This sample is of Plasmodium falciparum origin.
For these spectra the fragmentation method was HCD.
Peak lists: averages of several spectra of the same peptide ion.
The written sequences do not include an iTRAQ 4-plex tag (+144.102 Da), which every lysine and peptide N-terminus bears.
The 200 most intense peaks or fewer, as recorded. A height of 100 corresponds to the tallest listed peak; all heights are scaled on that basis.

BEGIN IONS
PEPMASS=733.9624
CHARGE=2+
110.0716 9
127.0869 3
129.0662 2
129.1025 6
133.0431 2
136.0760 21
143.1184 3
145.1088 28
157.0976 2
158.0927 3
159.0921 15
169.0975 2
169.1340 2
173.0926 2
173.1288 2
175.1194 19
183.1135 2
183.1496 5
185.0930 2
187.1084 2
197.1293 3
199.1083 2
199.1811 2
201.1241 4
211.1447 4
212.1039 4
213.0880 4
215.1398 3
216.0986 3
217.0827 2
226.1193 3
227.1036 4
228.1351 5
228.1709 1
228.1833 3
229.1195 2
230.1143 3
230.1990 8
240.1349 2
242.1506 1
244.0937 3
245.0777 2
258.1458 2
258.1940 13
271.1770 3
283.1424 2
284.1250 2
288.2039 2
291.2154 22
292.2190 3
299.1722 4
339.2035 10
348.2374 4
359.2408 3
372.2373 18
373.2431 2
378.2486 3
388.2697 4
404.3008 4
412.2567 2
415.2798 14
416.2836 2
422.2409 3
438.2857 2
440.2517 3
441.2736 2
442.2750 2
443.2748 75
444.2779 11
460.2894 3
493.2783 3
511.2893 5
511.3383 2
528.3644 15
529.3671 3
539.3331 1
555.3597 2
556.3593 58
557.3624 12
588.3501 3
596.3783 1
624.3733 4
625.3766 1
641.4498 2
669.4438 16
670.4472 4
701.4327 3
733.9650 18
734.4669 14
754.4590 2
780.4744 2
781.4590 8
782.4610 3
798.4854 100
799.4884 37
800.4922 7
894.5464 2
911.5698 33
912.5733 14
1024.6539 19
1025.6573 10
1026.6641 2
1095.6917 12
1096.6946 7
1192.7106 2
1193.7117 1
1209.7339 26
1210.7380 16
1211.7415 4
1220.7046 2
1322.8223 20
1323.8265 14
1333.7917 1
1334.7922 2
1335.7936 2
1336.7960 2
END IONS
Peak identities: 798.49 [y7], 443.27 [b3], 556.36 [b4], 799.49 [y7 M+1], 911.57 [y8], 145.11 [tag ion], 1209.73 [y11], 1024.65 [y9], 175.12 [y1], 733.97 [precursor++], 372.24 [b2], 669.44 [b5], 1210.74 [y11 M+1], 528.36 [a4], 734.47 [precursor++ M+1], 912.57 [y8 M+1], 415.28 [a3], 258.19 [b1], 1095.69 [y10], 557.36 [b4 M+1], 444.28 [b3 M+1], 1025.66 [y9 M+1], 339.20 [internal-PLQ], 230.20 [a1], 781.46 [y7-NH3], 1096.69 [y10 M+1], 800.49 [y7 M+2], 511.29 [internal-PLQTA], 183.15 [internal-IP-CO], 670.45 [b5 M+1], 1211.74 [y11 M+2], 299.17 [internal-NAL], 211.14 [internal-IP], 624.37 [internal-PLQTAL], 212.10 [internal-QT-H2O], 529.37 [a4 M+1], 440.25 [internal-PLQT], 230.11 [internal-QT], 271.18 [y2-NH3], 460.29 [y4], 158.09 [y1-NH3], 359.24 [y3], 588.35 [y5], 782.46 [y7-NH3 M+1], 701.43 [y6], 373.24 [b2 M+1], 1192.71 [y11-NH3], 288.20 [y2], 442.28 [y4-H2O], 1026.66 [y9 M+2], 416.28 [a3 M+1], 412.26 [internal-NALI], 641.45 [a5], 780.47 [y7-H2O], 173.09 [internal-TA], 894.55 [y8-NH3], 242.15 [internal-LQ], 539.33 [b4-NH3], 625.38 [internal-PLQTAL M+1], 1193.71 [y11-NH3 M+1]
Putative IDs:
- LNALIPLQTALR (prob. 99%)
PTMs: only the fixed ones | Molecular formula: C64[13C]3H119N18[15N]O17 | Share of listed intensity explained: 76%